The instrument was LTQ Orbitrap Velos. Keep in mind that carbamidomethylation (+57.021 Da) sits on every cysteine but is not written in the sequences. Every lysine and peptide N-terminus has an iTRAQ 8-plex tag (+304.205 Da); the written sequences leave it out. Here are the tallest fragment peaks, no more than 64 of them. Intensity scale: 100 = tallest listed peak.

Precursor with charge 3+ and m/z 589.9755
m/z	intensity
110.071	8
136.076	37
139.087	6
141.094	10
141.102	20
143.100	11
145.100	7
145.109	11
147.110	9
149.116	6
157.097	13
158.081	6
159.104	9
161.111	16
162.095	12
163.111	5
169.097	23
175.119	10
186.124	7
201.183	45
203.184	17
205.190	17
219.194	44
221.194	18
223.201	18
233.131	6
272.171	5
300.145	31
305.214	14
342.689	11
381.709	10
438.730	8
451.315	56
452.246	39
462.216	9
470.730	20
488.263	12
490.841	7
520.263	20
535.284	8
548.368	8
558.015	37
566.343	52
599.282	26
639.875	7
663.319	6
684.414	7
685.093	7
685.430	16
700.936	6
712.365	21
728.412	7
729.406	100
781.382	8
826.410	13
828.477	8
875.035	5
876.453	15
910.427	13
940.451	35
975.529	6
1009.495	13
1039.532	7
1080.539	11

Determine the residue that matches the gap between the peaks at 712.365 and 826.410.
The residue matching the gap of 114.045 is asparagine (N), residue mass 114.043.

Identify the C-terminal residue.
Lysine [K].

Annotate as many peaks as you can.
y3 729.406
y1 451.315
y2 566.343
b1 452.246
imm(Y) 136.076
b5 940.451
b2 599.282
b3 712.365
y6-NH3^2 520.263
b5-CH4SO 876.453
intact tag 305.214
b4 826.410
b2-CH4SO 535.284
y4 828.477
b6-CH4SO 975.529

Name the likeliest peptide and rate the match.
M(ox)M(ox)INNVYDK
Confidence: firm, 99%